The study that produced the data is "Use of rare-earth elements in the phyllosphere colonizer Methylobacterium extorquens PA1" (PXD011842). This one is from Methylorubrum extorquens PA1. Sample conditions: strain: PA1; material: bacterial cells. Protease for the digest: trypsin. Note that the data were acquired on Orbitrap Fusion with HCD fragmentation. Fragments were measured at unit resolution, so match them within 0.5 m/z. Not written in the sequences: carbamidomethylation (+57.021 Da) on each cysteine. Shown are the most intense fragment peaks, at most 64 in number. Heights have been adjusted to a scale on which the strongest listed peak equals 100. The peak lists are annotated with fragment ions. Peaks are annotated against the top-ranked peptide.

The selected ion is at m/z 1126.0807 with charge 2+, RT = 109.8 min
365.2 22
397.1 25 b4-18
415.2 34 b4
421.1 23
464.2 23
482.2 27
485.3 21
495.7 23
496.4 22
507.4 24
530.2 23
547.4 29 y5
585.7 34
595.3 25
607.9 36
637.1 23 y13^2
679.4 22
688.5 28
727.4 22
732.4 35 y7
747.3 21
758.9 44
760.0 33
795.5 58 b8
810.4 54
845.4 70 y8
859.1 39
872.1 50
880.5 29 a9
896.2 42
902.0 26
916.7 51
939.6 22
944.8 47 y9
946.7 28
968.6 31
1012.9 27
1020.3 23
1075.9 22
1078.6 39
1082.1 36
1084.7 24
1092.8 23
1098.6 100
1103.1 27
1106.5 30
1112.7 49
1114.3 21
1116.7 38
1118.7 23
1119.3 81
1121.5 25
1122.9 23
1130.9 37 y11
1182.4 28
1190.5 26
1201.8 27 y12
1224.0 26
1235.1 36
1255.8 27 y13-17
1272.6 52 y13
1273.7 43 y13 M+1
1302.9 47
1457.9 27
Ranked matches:
#1 [-17.0265]-QSSEIGPLLAAAGEVIGQANQSK [90%]
Formula: C96H159N27O35
Theoretical neutral mass: 2250.1492 Da
Precursor error: -1.0 ppm
Explained intensity: 25%
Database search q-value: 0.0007
Measured neutral mass: 2250.147 Da
Residues the ladder does not order: Q1-E4, I5-L8, L9-A10, G13-E14, G17-Q18, A19-K23